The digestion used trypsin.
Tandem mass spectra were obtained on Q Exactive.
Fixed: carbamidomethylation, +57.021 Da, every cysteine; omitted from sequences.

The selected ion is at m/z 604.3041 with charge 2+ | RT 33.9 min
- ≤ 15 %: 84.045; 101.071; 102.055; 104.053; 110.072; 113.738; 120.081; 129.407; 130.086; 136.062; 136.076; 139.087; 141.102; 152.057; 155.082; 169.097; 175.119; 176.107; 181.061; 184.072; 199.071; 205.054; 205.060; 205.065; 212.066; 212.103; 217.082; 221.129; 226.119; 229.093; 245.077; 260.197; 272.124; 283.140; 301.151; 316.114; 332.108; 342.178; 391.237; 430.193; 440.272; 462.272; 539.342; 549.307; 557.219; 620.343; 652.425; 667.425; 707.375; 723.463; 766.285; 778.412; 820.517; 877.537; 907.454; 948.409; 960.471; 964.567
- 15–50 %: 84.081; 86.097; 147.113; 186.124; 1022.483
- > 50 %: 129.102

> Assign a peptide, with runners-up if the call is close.
GKDEASASAMLK
Estimated confidence: very high
Not ruled out: -

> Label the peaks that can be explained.
  129.102 y1-H2O
  84.081 immonium K-NH3
  86.097 immonium L/I
  186.124 b2
  1022.483 y10
  147.113 y1
  130.086 y1-NH3
  778.412 y8
  301.151 b3
  907.454 y9
  169.097 b2-NH3
  707.375 y7
  104.053 immonium M
  260.197 y2
  391.237 y3
  84.045 immonium E-H2O
  102.055 immonium E
  283.140 b3-H2O
  316.114 int(DEA)
  462.272 y4
  549.307 y5
  948.409 b10
  430.193 b4
  620.343 y6